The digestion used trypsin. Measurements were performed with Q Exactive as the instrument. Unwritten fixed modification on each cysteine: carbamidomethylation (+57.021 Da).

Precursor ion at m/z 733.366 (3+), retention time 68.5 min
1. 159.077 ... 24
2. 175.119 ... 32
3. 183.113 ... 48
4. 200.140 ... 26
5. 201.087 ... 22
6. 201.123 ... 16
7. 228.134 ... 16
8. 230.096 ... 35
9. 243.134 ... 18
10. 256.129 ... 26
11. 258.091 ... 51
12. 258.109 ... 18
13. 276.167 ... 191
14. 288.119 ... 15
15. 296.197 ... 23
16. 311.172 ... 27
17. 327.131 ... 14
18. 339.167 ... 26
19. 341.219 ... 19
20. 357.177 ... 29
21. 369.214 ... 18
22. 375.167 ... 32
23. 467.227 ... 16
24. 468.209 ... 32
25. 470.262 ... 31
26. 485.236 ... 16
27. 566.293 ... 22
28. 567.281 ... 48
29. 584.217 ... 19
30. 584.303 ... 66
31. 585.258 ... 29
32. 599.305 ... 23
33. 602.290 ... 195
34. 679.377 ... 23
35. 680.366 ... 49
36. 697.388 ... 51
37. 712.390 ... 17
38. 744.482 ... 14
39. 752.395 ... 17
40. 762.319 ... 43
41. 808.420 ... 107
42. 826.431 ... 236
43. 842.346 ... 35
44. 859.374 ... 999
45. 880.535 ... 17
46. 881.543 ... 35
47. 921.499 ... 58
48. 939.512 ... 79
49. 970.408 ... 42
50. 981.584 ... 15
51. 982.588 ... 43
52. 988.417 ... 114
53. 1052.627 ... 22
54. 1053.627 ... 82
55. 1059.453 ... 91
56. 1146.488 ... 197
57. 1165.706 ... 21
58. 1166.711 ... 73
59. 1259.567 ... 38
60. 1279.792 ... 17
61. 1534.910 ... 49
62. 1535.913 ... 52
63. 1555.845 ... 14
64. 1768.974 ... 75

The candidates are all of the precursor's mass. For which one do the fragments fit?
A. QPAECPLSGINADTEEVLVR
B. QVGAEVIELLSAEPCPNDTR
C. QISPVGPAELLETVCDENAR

B fits best. Tally of matched b and y ions: 1 for A, 15 for B and 2 for C.

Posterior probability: 99%
Fragment matches: 159.077 is internal SA; 175.119 is y1; 183.113 is internal LS-H2O; 200.140 is a2; 201.087 is internal AE; 201.123 is internal LS; 228.134 is b2; 230.096 is internal PC-CO; 243.134 is internal IE; 258.091 is internal PC; 258.109 is internal GAE; 276.167 is y2; 288.119 is internal SAE; 327.131 is internal PND; 339.167 is b4-NH3; 357.177 is internal VGAE; 467.227 is b5-H2O; 468.209 is b5-NH3; 485.236 is b5; 566.293 is b6-H2O; 567.281 is b6-NH3; 584.217 is internal PCPND; 584.303 is b6; 585.258 is y5-NH3; 602.290 is y5; 679.377 is b7-H2O; 680.366 is b7-NH3; 697.388 is b7; 762.319 is y6; 808.420 is b8-H2O; 826.431 is b8; 842.346 is y7-NH3; 859.374 is y7; 921.499 is b9-H2O; 939.512 is b9; 970.408 is y8-H2O; 988.417 is y8; 1059.453 is y9; 1146.488 is y10; 1259.567 is y11
Further peaks fit a co-eluting peptide: AGYTVVAPSAIIATHLTQIIR/3 at m/z 732.42, with 880.535 is y7; 981.584 is y8; 1052.627 is y9; 1165.706 is y10